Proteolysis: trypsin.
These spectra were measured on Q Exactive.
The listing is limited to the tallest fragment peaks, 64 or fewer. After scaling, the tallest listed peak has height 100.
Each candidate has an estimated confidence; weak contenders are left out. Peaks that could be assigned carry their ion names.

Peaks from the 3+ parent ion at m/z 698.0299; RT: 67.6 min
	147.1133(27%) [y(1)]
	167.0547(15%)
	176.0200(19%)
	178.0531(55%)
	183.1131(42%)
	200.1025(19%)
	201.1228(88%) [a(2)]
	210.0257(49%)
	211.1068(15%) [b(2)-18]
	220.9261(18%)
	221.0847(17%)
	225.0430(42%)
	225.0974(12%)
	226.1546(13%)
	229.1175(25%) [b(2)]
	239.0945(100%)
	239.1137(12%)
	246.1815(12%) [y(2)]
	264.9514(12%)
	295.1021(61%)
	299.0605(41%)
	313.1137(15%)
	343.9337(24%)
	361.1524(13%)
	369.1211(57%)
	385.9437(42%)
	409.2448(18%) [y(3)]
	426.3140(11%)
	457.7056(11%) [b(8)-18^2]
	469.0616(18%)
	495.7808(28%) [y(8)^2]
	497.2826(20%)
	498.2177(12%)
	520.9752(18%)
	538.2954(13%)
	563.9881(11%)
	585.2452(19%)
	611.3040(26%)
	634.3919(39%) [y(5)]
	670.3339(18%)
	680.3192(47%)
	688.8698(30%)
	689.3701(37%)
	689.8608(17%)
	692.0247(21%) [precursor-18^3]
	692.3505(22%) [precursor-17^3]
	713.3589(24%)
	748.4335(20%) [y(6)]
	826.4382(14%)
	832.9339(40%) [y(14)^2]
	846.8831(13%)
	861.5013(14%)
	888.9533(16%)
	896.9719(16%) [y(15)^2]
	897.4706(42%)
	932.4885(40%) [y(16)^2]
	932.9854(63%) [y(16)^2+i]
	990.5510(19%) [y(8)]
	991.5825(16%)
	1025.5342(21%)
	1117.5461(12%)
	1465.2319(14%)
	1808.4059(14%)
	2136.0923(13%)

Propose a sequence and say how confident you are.
EVAQDC[Carbamidomethyl]TKAVELNPKYVK (0.99)

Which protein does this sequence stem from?
Mitochondrial import receptor subunit TOM70 (TOMM70, O94826, Homo sapiens), residues 171 to 188; the same sequence is also encoded elsewhere (other genes: 2).